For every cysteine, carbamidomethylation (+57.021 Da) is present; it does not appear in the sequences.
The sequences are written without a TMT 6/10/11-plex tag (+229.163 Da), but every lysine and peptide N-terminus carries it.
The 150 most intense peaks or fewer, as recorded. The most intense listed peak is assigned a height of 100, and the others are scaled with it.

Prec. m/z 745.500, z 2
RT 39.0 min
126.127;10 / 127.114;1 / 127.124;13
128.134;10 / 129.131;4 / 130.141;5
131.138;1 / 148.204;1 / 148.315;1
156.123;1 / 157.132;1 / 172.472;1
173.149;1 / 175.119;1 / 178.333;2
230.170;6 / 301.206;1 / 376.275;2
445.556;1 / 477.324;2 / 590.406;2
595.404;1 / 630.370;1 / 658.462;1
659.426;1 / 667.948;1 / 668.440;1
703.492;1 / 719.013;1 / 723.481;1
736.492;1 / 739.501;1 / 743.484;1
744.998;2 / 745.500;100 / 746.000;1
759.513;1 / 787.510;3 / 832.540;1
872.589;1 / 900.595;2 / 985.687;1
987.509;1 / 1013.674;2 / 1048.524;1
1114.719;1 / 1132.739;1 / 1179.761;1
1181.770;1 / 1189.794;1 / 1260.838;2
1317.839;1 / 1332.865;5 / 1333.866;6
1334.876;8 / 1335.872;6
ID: AKEILTK, 0.99
Formula: C60[13C]12H127N12[15N]3O17 | Matched intensity: 79% | Bonds covered: 6 of 6 | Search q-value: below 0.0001 | Observed mass: 1488.985 Da | Residues the ladder does not order: none
Explained peaks: 126.13 reporter ion; 127.12 reporter ion; 128.13 reporter ion; 129.13 reporter ion; 130.14 reporter ion; 131.14 reporter ion; 230.17 whole tag; 301.21 b1; 376.28 y1; 477.32 y2; 590.41 y3; 595.40 y6^2+; 658.46 b2; 703.49 y4; 736.49 precursor-18^2+; 745.50 precursor^2+; 746.00 precursor^2+ isotope; 759.51 a3; 787.51 b3; 832.54 y5; 900.60 b4; 985.69 a5; 1013.67 b5; 1114.72 b6; 1189.79 y6

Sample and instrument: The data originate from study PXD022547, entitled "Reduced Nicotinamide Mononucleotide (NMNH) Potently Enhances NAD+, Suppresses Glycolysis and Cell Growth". Organism: Homo sapiens. Recorded for this sample: material: cultured cells. Proteins were subjected to digestion with trypsin. Precursors were fragmented using HCD; instrument: Orbitrap Fusion Lumos.